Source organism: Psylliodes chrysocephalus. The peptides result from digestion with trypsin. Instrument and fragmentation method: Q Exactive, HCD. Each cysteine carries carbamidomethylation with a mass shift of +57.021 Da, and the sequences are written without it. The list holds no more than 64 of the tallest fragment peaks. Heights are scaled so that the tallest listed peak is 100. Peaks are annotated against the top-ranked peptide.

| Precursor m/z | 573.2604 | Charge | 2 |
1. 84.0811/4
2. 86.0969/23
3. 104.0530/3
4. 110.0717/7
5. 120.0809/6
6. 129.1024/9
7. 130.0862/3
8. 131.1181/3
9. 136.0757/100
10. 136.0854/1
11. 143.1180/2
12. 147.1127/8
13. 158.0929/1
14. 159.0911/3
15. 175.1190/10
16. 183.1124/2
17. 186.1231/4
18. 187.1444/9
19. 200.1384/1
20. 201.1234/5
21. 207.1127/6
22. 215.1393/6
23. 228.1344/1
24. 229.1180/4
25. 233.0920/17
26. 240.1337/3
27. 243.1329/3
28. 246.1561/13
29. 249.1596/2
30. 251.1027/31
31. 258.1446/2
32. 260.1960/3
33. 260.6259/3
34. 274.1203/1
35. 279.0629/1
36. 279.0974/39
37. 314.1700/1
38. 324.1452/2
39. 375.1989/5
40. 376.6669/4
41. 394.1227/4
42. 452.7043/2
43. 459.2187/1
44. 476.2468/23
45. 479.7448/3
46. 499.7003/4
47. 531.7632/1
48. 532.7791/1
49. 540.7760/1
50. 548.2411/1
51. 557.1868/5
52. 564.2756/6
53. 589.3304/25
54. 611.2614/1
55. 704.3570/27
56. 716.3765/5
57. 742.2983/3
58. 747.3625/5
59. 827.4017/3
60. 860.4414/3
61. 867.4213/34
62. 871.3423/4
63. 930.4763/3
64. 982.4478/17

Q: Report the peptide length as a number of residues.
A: Number of residues: 9.

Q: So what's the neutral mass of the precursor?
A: 1144.506 Da, obtained as 2 × (m/z − 1.00728).

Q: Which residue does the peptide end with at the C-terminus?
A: The residue is arginine (R).

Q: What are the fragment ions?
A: 175.1190 = y1; 246.1561 = y2; 375.1989 = y3; 476.2468 = y4; 589.3304 = y5; 704.3570 = y6; 867.4213 = y7; 982.4478 = y8; 279.0974 = b2; 557.1868 = b4; 158.0929 = y1-NH3; 459.2187 = y4-NH3; 251.1027 = a2; 187.1444 = int. IT-CO; 201.1234 = int. DI-CO; 215.1393 = int. IT; 229.1180 = int. DI; 394.1227 = int. DYD; 86.0969 = imm. L/I; 136.0757 = imm. Y

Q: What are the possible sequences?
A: YDYDITEAR
Est. probability: 99%

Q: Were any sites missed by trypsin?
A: There are none.

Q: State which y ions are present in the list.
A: y1, y2, y3, y4, y5, y6, y7 and y8.